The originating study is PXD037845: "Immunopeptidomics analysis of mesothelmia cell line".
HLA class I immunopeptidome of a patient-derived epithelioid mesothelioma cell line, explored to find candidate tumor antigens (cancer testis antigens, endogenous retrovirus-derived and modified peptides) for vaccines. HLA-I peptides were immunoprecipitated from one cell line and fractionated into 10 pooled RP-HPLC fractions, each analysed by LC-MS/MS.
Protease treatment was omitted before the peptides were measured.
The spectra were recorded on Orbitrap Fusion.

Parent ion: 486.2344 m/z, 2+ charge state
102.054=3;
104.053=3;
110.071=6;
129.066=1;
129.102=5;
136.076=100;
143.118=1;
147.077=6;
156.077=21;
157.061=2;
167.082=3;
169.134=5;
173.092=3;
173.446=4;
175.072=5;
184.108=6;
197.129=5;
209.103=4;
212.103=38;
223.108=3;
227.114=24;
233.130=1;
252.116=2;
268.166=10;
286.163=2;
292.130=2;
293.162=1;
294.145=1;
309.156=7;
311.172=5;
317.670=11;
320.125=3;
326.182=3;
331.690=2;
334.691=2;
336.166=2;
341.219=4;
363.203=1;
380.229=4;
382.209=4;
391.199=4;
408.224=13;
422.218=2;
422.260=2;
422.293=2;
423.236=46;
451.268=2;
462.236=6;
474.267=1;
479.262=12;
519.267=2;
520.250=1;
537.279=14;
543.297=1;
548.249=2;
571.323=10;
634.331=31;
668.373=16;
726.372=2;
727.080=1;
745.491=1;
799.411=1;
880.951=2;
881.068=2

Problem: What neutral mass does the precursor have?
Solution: 970.454 Da. Working: subtract the proton mass 1.00728 from the m/z, then multiply by 2.

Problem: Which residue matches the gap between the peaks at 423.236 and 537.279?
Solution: Observed 114.043, residue mass 114.043, matched to asparagine (N).

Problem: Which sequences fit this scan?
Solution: SSYPNPVAH
Est. probability: 0.99

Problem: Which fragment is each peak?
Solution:
110.071 imm. H
136.076 imm. Y
147.077 a2
156.077 y1
157.061 b2-H2O
169.134 internal-PV-CO
175.072 b2
184.108 internal-PN-CO
197.129 internal-PV
209.103 y2-H2O
212.103 internal-PN
227.114 y2
268.166 internal-PVA
309.156 y6-NH3++
311.172 internal-NPV
317.670 y6++
320.125 b3-H2O
326.182 y3
382.209 internal-NPVA
408.224 internal-PNPV
423.236 y4
479.262 internal-PNPVA
520.250 y5-NH3
537.279 y5
634.331 y6

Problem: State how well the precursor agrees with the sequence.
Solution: The mass error is +3.5 ppm, as the calculated m/z is 486.2327.

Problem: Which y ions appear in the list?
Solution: y1, y2, y3, y4, y5 and y6.